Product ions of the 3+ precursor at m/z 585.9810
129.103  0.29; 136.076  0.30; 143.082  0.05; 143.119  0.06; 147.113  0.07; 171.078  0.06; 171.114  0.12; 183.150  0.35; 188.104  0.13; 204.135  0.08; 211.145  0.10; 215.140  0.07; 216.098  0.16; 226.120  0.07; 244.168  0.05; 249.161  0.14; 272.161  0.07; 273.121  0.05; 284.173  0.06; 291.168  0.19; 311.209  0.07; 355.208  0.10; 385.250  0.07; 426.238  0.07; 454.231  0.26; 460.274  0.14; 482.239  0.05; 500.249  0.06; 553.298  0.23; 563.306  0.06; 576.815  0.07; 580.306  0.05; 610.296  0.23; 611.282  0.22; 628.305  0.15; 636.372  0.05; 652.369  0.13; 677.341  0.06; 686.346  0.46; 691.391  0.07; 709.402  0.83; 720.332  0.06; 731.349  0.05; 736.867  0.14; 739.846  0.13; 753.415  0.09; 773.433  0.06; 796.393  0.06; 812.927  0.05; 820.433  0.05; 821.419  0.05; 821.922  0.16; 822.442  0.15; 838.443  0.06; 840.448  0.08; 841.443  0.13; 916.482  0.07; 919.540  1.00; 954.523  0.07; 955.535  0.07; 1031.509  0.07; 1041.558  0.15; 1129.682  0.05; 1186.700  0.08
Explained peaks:
- 147.113: y(1) +K
- 204.135: y(2) +G
- 291.168: y(3) +S
- 454.231: y(4) +Y
- 553.298: y(5) +V
- 652.369: y(6) +V
- 753.415: y(7) +T
- 916.482: y(8) +Y
- 1031.509: y(9) +D
- 580.306: y(10)++ +K
- 686.346: y(12)++ +PD
- 736.867: y(13)++ +T
- 821.922: y(15)++ +GL
- 171.114: b(2) +LG
- 385.250: b(4) +LT
- 840.448: b(8)
- 129.103: y(1)-H2O
- 677.341: y(12)-H2O++
- 822.442: b(8)-H2O
- 143.119: a(2)
- 272.161: internal GLT
- 136.076: Y immonium
Possible sequences:
1) LGLTPDKDYTVVYSGK, 99%
Monoisotopic mass: 1754.9091 Da
Error: +6.9 ppm
Cleavages seen: 14 of 15
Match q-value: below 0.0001
Measured neutral mass: 1754.921 Da
Order not shown by the fragments: P5-D6
Apparently also in the isolation window: NTGAGVAGPIPLPTNIHK [z=3] - b(2) 216.098, b(3) 273.121, y(2) 284.173, b(6) 500.249, b(8) 628.305, y(6) 709.402, b(10) 838.443, y(8) 919.540, y(10) 1129.682, y(11) 1186.700

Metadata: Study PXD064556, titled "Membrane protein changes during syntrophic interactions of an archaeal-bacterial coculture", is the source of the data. The study covers Nitratidesulfovibrio vulgaris str. Hildenborough and Methanococcus maripaludis S2. Experimental condition: material: whole cells; medium: CCMA medium, anaerobic, 37 °C; time: stationary phase. Digested with trypsin. For these measurements the instrument was Orbitrap Exploris 480 and fragmentation was done by HCD.